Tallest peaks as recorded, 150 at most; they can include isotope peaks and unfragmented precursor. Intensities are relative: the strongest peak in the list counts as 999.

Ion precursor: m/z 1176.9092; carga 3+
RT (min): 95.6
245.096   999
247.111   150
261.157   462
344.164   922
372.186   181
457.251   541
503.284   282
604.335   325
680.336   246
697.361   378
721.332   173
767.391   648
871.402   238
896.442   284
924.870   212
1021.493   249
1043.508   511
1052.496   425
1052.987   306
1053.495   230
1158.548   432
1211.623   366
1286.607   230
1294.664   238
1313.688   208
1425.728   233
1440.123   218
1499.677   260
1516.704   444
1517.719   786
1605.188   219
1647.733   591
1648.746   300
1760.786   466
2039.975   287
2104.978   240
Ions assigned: 261.157 -> y2 +NK, 503.284 -> y4 +LE, 604.335 -> y5 +T, 767.391 -> y6 +Y, 896.442 -> y7 +E, 1043.508 -> y8 +F, 1158.548 -> y9 +D, 1286.607 -> y10 +Q, 1516.704 -> y12 +TE, 1647.733 -> y13 +M, 1760.786 -> y14 +L, 1052.496 -> y17^2 +PM[Oxidation]V, 697.361 -> b7, 1211.623 -> b11, 1425.728 -> b13 +TL, 372.186 -> y3-H2O, 1499.677 -> y12-NH3, 2039.975 -> y17-CH4SO, 680.336 -> b7-NH3, 1294.664 -> b12-H2O, 245.096 -> int. PM[Oxidation], 247.111 -> int. M[Oxidation]V, 344.164 -> int. PM[Oxidation]V, 457.251 -> int. LPM[Oxidation]V, 1517.719 -> y12+i, 1648.746 -> y13+i
Proposed sequence: INAQGNVLSQWTLPM[Oxidation]VLMTEQDFEYTLENK (probable, 90%)
Modifications: oxidation on M15
Molecular formula: C156H242N38O51S2
Monoisotopic mass: 3527.6953 Da
Cleavages seen: 14 of 29
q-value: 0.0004
Observed mass: 3527.706 Da

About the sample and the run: The sample was digested using trypsin. Which fragmentation method? HCD.